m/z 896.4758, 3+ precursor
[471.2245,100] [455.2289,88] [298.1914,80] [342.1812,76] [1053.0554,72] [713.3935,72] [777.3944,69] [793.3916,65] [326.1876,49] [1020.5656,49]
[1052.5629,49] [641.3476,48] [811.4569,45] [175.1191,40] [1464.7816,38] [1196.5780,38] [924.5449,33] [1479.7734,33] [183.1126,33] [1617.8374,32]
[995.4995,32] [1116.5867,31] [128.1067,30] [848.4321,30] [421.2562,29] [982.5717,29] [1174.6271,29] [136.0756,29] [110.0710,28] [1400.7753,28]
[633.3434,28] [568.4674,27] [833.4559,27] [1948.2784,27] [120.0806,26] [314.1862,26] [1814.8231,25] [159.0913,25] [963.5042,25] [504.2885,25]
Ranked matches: {"(+42.01)-IWEIPVHAVHGLLGQFAPSLGM(+15.99)TR": "35%"}
Identified fragments: 175.1191 [y1], 777.3944 [y7], 848.4321 [y8], 995.4995 [y9], 1052.5629 [y20^2], 342.1812 [b2], 471.2245 [b3], 641.3476 [b11^2], 713.3935 [y7-CH4SO], 1116.5867 [y11-CH4SO], 1020.5656 [y20-CH4SO^2], 128.1067 [a1], 314.1862 [a2], 421.2562 [internal-HGLL], 110.0710 [immonium H], 120.0806 [immonium F], 159.0913 [immonium W], 1053.0554 [y20^2 iso1]

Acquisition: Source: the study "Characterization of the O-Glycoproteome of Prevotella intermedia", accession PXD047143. Sample from Prevotella intermedia ATCC 25611 = DSM 20706. The proteins underwent trypsin digestion. Instrument for these spectra: Orbitrap Fusion Lumos.